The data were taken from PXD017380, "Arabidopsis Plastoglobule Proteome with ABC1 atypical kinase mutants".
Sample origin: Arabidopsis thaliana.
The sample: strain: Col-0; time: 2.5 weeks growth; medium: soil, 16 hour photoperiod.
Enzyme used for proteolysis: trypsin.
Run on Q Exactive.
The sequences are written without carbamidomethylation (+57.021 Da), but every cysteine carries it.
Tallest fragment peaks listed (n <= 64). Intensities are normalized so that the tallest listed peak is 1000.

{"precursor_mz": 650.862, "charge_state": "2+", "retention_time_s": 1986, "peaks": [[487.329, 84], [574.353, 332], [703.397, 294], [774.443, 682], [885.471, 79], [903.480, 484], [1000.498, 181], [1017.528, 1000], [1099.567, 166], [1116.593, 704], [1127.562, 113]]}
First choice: AIVNEAESLNLK (confident)
Mods: none | Formula: C56H97N15O20 | Monoisotopic mass: 1299.7034 Da | Explained intensity: 97% | Bond coverage: 7 of 11 | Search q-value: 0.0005 | Neutral mass: 1299.709 Da | Residues the ladder does not order: A1-I2, L9-K12
Ions assigned: 1017.53 is y9 | 1116.59 is y10 | 774.44 is y7 | 903.48 is y8 | 574.35 is y5 | 703.40 is y6 | 1000.50 is y9-NH3 | 1099.57 is y10-NH3 | 487.33 is y4 | 885.47 is y8-H2O